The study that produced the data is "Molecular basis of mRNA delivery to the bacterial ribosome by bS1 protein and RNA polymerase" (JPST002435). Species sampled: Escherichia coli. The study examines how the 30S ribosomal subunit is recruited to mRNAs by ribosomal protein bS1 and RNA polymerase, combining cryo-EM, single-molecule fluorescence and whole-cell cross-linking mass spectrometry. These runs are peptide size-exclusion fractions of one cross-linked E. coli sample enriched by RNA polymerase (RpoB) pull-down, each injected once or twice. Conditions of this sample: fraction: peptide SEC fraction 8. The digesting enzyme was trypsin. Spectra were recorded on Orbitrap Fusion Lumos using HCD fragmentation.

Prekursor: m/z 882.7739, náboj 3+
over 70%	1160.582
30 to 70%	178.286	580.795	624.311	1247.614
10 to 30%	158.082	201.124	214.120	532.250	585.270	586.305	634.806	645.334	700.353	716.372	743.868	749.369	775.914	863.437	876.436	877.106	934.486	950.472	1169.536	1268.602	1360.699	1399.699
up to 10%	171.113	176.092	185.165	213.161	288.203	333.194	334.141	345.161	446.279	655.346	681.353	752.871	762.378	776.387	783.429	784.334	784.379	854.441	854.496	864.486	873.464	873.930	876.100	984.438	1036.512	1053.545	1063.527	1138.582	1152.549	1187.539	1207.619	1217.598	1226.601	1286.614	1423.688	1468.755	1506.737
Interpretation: VNMLQYSTYSVISPEGC(cam)ASILWK
Chance of being right: 0.99
PTMs: carbamidomethylation on C17
Formula: C119H184N28O36S2
Mass error: +4.9 ppm
Measured neutral mass: 2645.300 Da
Order taken from the database: V1-N2, L4-Q5, S7-S10, G16-I20, W22-K23
Annotated peaks: y2 333.19; y3 446.28; y8 934.49; y9 1063.53; y10 1160.58; y10++ 580.80; y11 1247.61; y11++ 624.31; y12 1360.70; b2 214.12; b3 345.16; b5 586.31; b6 749.37; b10 1187.54; b11 1286.61; b12 1399.70; b10-H2O 1169.54; b11-H2O 1268.60; p-NH3+++ 877.11; internal VI-CO 185.17; internal IS 201.12; internal VI 213.16